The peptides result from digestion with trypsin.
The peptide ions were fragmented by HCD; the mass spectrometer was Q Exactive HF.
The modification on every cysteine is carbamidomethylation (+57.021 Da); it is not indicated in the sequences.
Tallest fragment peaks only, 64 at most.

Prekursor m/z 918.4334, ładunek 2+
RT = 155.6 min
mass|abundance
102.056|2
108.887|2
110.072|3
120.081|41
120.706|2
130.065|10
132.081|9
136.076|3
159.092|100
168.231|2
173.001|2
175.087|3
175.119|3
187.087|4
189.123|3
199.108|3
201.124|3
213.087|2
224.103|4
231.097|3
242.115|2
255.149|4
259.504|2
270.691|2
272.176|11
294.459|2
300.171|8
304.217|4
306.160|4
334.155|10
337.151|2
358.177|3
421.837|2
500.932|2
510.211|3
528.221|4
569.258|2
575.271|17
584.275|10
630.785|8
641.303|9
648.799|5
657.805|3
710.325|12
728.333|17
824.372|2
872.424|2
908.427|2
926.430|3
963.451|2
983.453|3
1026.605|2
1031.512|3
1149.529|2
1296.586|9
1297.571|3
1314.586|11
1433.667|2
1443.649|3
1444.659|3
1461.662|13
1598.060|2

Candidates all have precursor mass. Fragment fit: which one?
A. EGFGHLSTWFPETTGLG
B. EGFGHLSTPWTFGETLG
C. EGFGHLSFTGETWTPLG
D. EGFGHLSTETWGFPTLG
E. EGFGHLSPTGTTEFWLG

E, that is, EGFGHLSPTGTTEFWLG.

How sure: 99%
Fragment annotation:
102.056	a1
110.072	imm H
120.081	imm F
159.092	imm W
189.123	y2
199.108	internal PT
201.124	internal LS
213.087	internal TE-18
231.097	internal TE
272.176	internal WL-28
300.171	internal WL
306.160	internal FW-28
334.155	internal FW
510.211	b5-18
528.221	b5
584.275	b12-18^2
641.303	b6
648.799	b13-18^2
657.805	b13^2
710.325	b7-18
728.333	b7
824.372	b15^2
908.427	b9-18
926.430	b9
983.453	b10
1296.586	b13-18
1314.586	b13
1433.667	a14
1443.649	b14-18
1444.659	b14-18 13C
1461.662	b14